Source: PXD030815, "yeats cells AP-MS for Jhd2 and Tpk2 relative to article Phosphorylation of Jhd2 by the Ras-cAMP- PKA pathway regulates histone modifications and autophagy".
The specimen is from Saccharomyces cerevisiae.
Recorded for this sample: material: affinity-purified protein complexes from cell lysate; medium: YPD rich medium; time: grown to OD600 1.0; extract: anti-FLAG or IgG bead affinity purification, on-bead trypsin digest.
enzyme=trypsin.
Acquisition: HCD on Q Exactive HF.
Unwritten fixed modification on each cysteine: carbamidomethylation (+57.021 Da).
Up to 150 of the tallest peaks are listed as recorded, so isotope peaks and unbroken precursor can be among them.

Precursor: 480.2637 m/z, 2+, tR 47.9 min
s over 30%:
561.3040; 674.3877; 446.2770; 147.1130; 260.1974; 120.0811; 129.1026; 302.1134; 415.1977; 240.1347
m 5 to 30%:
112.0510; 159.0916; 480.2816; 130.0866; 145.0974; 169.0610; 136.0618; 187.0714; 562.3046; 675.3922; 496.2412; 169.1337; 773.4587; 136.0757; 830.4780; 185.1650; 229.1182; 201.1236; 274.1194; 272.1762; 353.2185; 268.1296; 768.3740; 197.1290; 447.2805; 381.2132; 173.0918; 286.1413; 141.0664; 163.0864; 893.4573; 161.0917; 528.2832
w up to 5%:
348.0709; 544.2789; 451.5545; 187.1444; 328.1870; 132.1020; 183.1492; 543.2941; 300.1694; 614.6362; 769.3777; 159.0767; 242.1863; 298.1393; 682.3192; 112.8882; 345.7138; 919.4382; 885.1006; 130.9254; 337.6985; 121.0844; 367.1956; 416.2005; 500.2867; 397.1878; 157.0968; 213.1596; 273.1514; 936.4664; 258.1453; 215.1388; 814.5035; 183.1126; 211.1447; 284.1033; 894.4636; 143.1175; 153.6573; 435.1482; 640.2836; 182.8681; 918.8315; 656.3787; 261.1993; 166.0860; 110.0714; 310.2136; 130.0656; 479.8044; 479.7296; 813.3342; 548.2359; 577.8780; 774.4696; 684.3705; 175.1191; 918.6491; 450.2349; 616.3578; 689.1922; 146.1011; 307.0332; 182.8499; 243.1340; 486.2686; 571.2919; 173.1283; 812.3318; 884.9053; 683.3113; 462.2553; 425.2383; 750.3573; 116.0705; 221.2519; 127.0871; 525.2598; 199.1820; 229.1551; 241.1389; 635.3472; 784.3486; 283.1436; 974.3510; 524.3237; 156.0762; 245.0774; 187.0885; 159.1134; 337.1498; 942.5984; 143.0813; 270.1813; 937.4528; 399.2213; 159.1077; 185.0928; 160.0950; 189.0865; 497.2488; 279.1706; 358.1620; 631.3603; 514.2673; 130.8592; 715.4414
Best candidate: EGVLDWLK
P(correct): 99%
PTMs: none
Chemical formula: C45H70N10O13
Calculated mass: 958.5124 Da
Mass error: +0.5 ppm
Intensity explained: 61%
From protein: Leucine--tRNA ligase, cytoplasmic (CDC60, P26637)
Measured neutral mass: 958.513 Da
Ion assignments:
147.1130: y1 +K
260.1974: y2 +L
446.2770: y3 +W
561.3040: y4 +D
674.3877: y5 +L
337.6985: y5(2+)
773.4587: y6 +V
830.4780: y7 +G
187.0714: b2 +EG
286.1413: b3 +V
399.2213: b4 +L
129.1026: y1-H2O
130.0866: y1-NH3
242.1863: y2-H2O
543.2941: y4-H2O
544.2789: y4-NH3
656.3787: y5-H2O
169.0610: b2-H2O
268.1296: b3-H2O
381.2132: b4-H2O
496.2412: b5-H2O
682.3192: b6-H2O
159.0767: a2
258.1453: a3
157.0968: internal GV
185.1650: internal VL-CO
201.1236: internal LD-CO
213.1596: internal VL
229.1182: internal LD
270.1813: internal GVL
272.1762: internal WL-CO
274.1194: internal DW-CO
300.1694: internal WL
302.1134: internal DW
328.1870: internal VLD
415.1977: internal LDW
514.2673: internal VLDW
528.2832: internal LDWL
159.0916: imm W
160.0950: imm W M+1
261.1993: y2 M+1
416.2005: internal LDW M+1
447.2805: y3 M+1
497.2488: b5-H2O M+1
562.3046: y4 M+1
675.3922: y5 M+1